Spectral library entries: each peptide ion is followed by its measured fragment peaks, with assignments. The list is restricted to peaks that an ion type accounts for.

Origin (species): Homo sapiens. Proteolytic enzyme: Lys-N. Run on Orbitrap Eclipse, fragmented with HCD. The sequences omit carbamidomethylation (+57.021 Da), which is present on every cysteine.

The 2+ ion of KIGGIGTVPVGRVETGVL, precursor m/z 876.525
[
469.315 14.7 b5
682.413 14.1 b14^2
726.456 17.7 b8
761.432 8.1 b16^2
810.978 15.5 b17^2
811.474 16.9 b17^2+i
867.507 22.0 parent-H2O^2
868.024 16.1 parent-NH3^2
1026.594 100.0 y10
1125.668 16.4 y11
1283.745 45.3 y13
1396.821 10.8 y14
1510.858 39.4 y16
1623.973 10.0 y17
]
Est. probability: 0.99

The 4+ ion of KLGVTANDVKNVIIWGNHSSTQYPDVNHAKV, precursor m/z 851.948
[
136.076 38.0 immonium Y
246.180 24.4 y2
568.314 19.9 y5
570.823 48.0 b11^2
620.354 23.9 b12^2
667.388 21.3 y6
668.393 32.9 b13-NH3^2
676.901 23.6 b13^2
782.413 33.5 y7
799.427 95.2 b8
877.414 22.6 y16^2
879.474 100.0 y8
898.503 74.8 b9
961.944 26.2 y17-NH3^2
1026.600 22.5 b10
1026.993 40.4 y18^2
1027.492 74.6 y18^2+i
1042.535 44.9 y9
1075.036 21.1 y19-NH3^2
1083.545 46.6 y19^2
1182.106 22.1 b22^2
1190.103 28.8 y21^2
1254.628 18.4 y11-NH3
1358.670 22.0 y12
1445.689 23.1 y13
]
Est. probability: 0.99